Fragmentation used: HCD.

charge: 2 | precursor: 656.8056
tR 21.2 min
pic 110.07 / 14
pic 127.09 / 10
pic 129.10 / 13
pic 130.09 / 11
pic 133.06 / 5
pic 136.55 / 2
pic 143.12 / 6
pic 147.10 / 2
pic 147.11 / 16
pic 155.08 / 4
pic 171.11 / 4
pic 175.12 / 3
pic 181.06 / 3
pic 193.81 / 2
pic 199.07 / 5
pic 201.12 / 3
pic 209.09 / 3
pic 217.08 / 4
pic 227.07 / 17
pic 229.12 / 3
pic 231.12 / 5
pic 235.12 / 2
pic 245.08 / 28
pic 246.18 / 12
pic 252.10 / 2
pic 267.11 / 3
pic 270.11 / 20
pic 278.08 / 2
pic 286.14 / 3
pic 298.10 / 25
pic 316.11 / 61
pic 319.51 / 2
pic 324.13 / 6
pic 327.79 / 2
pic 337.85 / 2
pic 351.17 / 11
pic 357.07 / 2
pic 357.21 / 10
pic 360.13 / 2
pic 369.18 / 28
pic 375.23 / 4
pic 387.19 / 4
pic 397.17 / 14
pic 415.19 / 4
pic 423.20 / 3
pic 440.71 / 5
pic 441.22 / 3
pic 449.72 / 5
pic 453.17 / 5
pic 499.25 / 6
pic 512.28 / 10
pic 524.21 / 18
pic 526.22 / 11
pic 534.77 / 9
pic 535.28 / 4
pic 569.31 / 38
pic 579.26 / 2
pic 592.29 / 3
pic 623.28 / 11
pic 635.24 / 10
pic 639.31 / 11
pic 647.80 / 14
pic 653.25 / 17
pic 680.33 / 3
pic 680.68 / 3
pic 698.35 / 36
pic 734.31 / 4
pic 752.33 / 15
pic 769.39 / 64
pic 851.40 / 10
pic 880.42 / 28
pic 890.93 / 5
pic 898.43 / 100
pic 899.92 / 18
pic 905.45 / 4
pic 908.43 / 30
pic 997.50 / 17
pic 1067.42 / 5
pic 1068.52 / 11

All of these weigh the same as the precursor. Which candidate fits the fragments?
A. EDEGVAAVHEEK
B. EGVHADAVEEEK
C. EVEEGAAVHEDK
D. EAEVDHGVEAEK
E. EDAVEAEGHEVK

Chosen: E (EDAVEAEGHEVK). How many b and y ions match? 5 for A, 4 for B, 5 for C, 3 for D and 16 for E.

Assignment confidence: confident
Annotation:
147.11 → y1
246.18 → y2
375.23 → y3
512.28 → y4
569.31 → y5
698.35 → y6
769.39 → y7
898.43 → y8
449.72 → y8++
997.50 → y9
499.25 → y9++
534.77 → y10++
245.08 → b2
316.11 → b3
415.19 → b4
1067.42 → b10
129.10 → y1-H2O
130.09 → y1-NH3
357.21 → y3-H2O
880.42 → y8-H2O
440.71 → y8-H2O++
227.07 → b2-H2O
298.10 → b3-H2O
397.17 → b4-H2O
526.22 → b5-H2O
217.08 → a2
387.19 → a4
647.80 → p-H2O++
143.12 → internal AV-CO
171.11 → internal AV
201.12 → internal VE-CO
229.12 → internal VE
267.11 → internal HE
286.14 → internal DAV
324.13 → internal EGH
423.20 → internal GHEV
453.17 → internal EGHE
110.07 → imm. H